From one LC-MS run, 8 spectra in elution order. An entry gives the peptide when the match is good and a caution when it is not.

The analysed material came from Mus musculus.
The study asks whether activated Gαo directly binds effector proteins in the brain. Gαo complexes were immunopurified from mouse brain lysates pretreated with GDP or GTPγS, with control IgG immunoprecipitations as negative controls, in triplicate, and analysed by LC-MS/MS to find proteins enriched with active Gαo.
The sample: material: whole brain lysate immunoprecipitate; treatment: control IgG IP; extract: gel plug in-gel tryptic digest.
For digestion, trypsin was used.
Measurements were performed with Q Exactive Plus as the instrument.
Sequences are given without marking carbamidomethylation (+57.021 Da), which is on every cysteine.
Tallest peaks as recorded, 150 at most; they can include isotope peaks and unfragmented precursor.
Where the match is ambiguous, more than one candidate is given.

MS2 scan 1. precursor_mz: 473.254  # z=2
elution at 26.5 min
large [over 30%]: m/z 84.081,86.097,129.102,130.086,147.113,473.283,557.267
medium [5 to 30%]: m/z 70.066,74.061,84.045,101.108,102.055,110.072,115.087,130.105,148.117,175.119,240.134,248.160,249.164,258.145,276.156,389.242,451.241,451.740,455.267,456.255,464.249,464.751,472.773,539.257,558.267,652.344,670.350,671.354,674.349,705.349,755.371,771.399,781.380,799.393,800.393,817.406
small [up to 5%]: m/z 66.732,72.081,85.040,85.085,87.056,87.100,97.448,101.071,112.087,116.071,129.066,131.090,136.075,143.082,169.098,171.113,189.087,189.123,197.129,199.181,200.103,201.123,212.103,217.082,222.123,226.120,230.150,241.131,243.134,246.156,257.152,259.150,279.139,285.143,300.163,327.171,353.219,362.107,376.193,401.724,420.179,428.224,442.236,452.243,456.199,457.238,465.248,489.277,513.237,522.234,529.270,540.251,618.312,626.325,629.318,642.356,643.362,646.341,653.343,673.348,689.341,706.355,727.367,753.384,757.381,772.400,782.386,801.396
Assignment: (+42.01)-TRQELEK 80%
Precursor neutral mass: 944.493 Da
Annotated peaks: 147.113 y1, 276.156 y2, 389.242 y3, 646.341 y5, 401.724 y6++, 300.163 b2, 428.224 b3, 557.267 b4, 279.139 b4++, 670.350 b5, 799.393 b6, 129.102 y1-H2O, 130.086 y1-NH3, 258.145 y2-H2O, 629.318 y5-NH3, 539.257 b4-H2O, 652.344 b5-H2O, 781.380 b6-H2O, 116.071 a1, 529.270 a4, 642.356 a5, 771.399 a6, 464.249 parent-H2O++, 243.134 int. EL, 74.061 T immonium, 84.045 E-H2O immonium, 84.081 K-NH3 immonium, 86.097 L/I immonium, 101.071 Q immonium, 101.108 K immonium, 102.055 E immonium, 112.087 R-NH3 immonium, 85.085 K-NH3 immonium 13C, 87.100 L/I immonium 13C, 130.105 y1-H2O 13C, 131.090 y1-NH3 13C, 148.117 y1 13C, 259.150 y2-H2O 13C, 464.751 parent-H2O++ 13C, 465.248 parent-H2O++ 13C2, 558.267 b4 13C, 643.362 a5 13C, 653.343 b5-H2O 13C, 671.354 b5 13C, 772.400 a6 13C, 782.386 b6-H2O 13C, 800.393 b6 13C, 801.396 b6 13C2

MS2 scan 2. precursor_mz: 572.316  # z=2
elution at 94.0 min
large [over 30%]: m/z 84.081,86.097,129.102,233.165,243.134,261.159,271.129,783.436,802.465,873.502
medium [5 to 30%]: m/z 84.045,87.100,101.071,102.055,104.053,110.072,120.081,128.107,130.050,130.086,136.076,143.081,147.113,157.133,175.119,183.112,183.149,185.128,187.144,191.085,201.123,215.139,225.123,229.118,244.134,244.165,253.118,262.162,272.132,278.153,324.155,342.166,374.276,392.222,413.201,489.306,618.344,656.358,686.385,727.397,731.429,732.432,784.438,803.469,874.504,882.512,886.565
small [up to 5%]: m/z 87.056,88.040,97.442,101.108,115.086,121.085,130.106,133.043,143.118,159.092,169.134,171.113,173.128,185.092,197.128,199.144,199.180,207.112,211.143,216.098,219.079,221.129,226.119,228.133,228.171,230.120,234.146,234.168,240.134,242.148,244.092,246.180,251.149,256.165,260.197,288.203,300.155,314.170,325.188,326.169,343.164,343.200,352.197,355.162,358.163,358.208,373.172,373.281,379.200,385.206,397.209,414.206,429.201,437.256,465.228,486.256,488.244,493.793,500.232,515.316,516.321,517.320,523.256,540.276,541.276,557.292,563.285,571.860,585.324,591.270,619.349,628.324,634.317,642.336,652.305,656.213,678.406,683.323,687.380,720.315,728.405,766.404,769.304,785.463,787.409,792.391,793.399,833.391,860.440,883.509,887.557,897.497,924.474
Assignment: (+42.01)-DLAALEDKVK 55%
Precursor neutral mass: 1142.617 Da
Annotated peaks: 147.113 y1, 246.180 y2, 374.276 y3, 489.306 y4, 618.344 y5, 731.429 y6, 802.465 y7, 873.502 y8, 437.256 y8++, 493.793 y9++, 271.129 b2, 342.166 b3, 413.201 b4, 129.102 y1-H2O, 130.086 y1-NH3, 228.171 y2-H2O, 253.118 b2-H2O, 324.155 b3-H2O, 130.050 a1, 243.134 a2, 314.170 a3, 385.206 a4, 115.086 int. AA-CO, 143.081 int. AA, 157.133 int. LA-CO, 185.128 int. LA, 256.165 int. LAA, 355.162 int. EDK-H2O, 358.163 int. LED, 373.172 int. EDK, 429.201 int. ALED, 486.256 int. LEDK, 84.045 E-H2O immonium, 84.081 K-NH3 immonium, 86.097 L/I immonium, 88.040 D immonium, 101.108 K immonium, 102.055 E immonium, 87.100 L/I immonium 13C, 130.106 y1-H2O 13C, 244.134 a2 13C, 272.132 b2 13C, 414.206 b4 13C, 619.349 y5 13C, 732.432 y6 13C, 803.469 y7 13C, 874.504 y8 13C

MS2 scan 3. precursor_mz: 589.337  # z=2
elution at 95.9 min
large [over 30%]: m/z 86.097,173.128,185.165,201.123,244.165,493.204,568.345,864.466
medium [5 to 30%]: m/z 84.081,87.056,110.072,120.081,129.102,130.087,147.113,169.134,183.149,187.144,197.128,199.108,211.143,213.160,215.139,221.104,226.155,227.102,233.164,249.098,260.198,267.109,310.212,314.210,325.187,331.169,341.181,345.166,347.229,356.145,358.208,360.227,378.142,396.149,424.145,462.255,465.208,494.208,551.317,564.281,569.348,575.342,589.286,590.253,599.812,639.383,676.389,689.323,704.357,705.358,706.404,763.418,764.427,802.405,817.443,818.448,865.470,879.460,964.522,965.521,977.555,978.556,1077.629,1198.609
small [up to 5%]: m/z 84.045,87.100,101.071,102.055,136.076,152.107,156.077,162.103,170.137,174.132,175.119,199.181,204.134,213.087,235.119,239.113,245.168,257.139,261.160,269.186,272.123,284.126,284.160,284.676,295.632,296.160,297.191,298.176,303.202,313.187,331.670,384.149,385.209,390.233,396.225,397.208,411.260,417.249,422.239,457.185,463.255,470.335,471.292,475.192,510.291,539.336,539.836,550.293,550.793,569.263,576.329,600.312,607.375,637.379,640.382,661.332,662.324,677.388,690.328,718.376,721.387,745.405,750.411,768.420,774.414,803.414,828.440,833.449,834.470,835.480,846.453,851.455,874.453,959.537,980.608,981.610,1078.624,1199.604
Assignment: SLLTSTIN(+0.98)SIK 99%
Modified residues: deamidation on N8
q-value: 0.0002
Precursor neutral mass: 1176.659 Da
Annotated peaks: 147.113 y1, 260.198 y2, 347.229 y3, 462.255 y4, 575.342 y5, 676.389 y6, 763.418 y7, 864.466 y8, 977.555 y9, 201.123 b2, 314.210 b3, 129.102 y1-H2O, 130.087 y1-NH3, 745.405 y7-H2O, 846.453 y8-H2O, 959.537 y9-H2O, 173.128 a2, 84.081 K-NH3 immonium, 86.097 L/I immonium, 87.100 L/I immonium 13C, 174.132 a2 13C, 463.255 y4 13C, 677.388 y6 13C, 764.427 y7 13C, 865.470 y8 13C, 978.556 y9 13C

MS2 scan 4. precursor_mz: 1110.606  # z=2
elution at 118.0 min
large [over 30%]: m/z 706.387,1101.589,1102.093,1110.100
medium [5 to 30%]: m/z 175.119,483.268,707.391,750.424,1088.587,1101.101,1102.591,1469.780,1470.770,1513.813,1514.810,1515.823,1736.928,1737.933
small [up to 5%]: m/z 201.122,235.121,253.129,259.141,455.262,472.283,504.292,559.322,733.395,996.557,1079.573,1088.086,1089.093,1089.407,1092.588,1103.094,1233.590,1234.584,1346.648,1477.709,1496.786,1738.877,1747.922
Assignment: QTPRPAVPGPVGQLDFSPVTR picked at isotope +1 90%
Modified residues: none
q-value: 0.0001
Precursor neutral mass: 2219.197 Da (M+1 peak)
Annotated peaks: 175.119 y1, 472.283 y4, 559.322 y5, 706.387 y6, 1469.780 y14, 1736.928 y17, 483.268 b4, 750.424 b7, 1513.813 b15, 1747.922 b17, 259.141 y2-NH3, 455.262 y4-NH3, 733.395 b7-NH3, 1496.786 b15-NH3, 1101.101 parent-H2O++, 1101.589 parent-NH3++, 1110.100 parent++, 201.122 int. VT, 707.391 y6 13C, 1102.093 parent-NH3++ 13C, 1102.591 parent-NH3++ 13C2, 1103.094 parent-NH3++ 13C3, 1514.810 b15 13C, 1515.823 b15 13C2, 1737.933 y17 13C

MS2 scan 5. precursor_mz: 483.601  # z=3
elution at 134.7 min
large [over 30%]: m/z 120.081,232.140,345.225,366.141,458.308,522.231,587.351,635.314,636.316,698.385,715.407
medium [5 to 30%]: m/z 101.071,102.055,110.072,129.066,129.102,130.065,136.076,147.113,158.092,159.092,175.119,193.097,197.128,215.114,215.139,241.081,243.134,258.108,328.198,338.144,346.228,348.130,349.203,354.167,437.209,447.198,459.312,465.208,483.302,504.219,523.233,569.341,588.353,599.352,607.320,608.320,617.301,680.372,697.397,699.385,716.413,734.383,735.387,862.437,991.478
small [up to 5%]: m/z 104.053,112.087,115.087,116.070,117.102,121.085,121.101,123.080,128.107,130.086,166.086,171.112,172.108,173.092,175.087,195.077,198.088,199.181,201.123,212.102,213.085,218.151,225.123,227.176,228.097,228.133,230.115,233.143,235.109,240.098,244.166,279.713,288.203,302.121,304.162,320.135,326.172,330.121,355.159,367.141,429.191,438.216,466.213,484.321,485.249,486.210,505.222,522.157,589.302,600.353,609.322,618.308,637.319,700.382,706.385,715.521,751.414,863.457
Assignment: (+42.01)-EGHVGLVQELLGR 90%
Modified residues: acetylation on the N-terminus
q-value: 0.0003
Precursor neutral mass: 1447.781 Da
Annotated peaks: 175.119 y1, 232.140 y2, 345.225 y3, 458.308 y4, 587.351 y5, 715.407 y6, 366.141 b3, 465.208 b4, 522.231 b5, 635.314 b6, 734.383 b7, 862.437 b8, 991.478 b9, 158.092 y1-NH3, 215.114 y2-NH3, 328.198 y3-NH3, 569.341 y5-H2O, 697.397 y6-H2O, 698.385 y6-NH3, 349.203 y6-H2O++, 348.130 b3-H2O, 447.198 b4-H2O, 504.219 b5-H2O, 617.301 b6-H2O, 338.144 a3, 607.320 a6, 706.385 a7, 171.112 int. GL, 199.181 int. LL-CO, 215.139 int. EL-CO, 225.123 int. EL-H2O, 227.176 int. LL, 228.133 int. VQ, 230.115 int. QE-CO, 240.098 int. QE-H2O, 243.134 int. EL, 258.108 int. QE, 101.071 Q immonium, 102.055 E immonium, 110.072 H immonium, 112.087 R-NH3 immonium, 233.143 y2 13C, 346.228 y3 13C, 367.141 b3 13C, 459.312 y4 13C, 466.213 b4 13C, 505.222 b5-H2O 13C, 523.233 b5 13C, 588.353 y5 13C, 608.320 a6 13C, 609.322 a6 13C2, 618.308 b6-H2O 13C, 636.316 b6 13C, 637.319 b6 13C2, 699.385 y6-NH3 13C, 716.413 y6 13C, 735.387 b7 13C

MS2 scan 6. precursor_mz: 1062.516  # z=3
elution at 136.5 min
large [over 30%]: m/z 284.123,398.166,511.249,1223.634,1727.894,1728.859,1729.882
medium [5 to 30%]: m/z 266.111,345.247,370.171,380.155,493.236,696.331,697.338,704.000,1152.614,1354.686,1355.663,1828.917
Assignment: (+26.02)-EGANINAQSQNGFTPLYMAAQENHIDVVK 40%
Precursor neutral mass: 3184.526 Da
Annotated peaks: 345.247 y3, 1152.614 y10, 1223.634 y11, 1354.686 y12, 1727.894 y15, 1828.917 y16, 284.123 b3, 398.166 b4, 511.249 b5, 696.331 b7, 266.111 b3-H2O, 380.155 b4-H2O, 493.236 b5-H2O, 370.171 a4, 697.338 b7 13C

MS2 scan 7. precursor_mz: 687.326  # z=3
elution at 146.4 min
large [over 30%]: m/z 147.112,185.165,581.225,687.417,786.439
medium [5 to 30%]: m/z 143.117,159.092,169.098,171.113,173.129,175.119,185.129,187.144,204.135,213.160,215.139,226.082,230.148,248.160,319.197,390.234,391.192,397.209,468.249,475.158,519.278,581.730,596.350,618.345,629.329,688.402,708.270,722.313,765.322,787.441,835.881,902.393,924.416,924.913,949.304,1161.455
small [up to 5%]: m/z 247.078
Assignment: LVSQDNFGFDLPAVEAATK with a calcium ion in place of two protons (+37.947 Da); the site is not settled 90%
Precursor neutral mass: 2058.956 Da
Annotated peaks: 147.112 y1, 248.160 y2, 319.197 y3, 390.234 y4, 519.278 y5, 618.345 y6, 786.439 y8, 924.416 y17++, 213.160 b2, 581.225 b5, 1161.455 b10, 230.148 y2-H2O, 185.165 a2, 143.117 int. AV-CO, 169.098 int. PA, 171.113 int. AV, 397.209 int. DLPA, 468.249 int. PAVEA, 787.441 y8 13C

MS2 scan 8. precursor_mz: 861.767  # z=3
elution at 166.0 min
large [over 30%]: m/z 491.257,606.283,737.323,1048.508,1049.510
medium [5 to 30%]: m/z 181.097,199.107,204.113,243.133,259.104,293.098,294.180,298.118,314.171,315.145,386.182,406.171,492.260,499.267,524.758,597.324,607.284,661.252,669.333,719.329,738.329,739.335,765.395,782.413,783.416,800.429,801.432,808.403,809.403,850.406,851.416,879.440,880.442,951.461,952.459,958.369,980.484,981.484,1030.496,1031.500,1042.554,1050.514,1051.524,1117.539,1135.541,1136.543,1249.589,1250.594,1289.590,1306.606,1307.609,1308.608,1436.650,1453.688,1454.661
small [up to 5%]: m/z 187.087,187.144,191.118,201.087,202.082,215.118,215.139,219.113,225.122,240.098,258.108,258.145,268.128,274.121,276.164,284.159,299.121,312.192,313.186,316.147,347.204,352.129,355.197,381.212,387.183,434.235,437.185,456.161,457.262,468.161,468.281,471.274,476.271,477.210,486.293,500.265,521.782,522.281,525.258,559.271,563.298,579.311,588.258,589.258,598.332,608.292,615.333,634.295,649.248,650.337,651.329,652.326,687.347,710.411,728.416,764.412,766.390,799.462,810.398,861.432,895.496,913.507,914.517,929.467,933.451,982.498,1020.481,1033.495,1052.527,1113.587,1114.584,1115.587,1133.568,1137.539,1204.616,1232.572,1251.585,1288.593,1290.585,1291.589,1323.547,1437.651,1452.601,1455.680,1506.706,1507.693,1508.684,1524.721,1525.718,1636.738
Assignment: WQALSTLLEAFGNSPTIM(+15.99)N(+0.98)GSATR picked at isotope +1 90%
Modified residues: oxidation on M18 and deamidation on N19
Precursor neutral mass: 2582.279 Da (M+1 peak)
Annotated peaks: 276.164 y2, 347.204 y3, 434.235 y4, 491.257 y5, 606.283 y6, 315.145 b2, 386.182 b3, 499.267 b4, 687.347 b6, 800.429 b7, 913.507 b8, 1042.554 b9, 1113.587 b10, 589.258 y6-NH3, 1033.495 y20-H2O++, 298.118 b2-NH3, 669.333 b6-H2O, 782.413 b7-H2O, 895.496 b8-H2O, 471.274 a4, 259.104 int. GNS, 294.180 int. PTI-H2O, 312.192 int. PTI, 313.186 int. QAL, 314.171 int. LEA, 406.171 int. FGNS, 457.262 int. TLLE, 299.121 b2-NH3 13C, 316.147 b2 13C, 387.183 b3 13C, 492.260 y5 13C, 607.284 y6 13C, 608.292 y6 13C2, 783.416 b7-H2O 13C, 801.432 b7 13C, 914.517 b8 13C, 1114.584 b10 13C, 1115.587 b10 13C2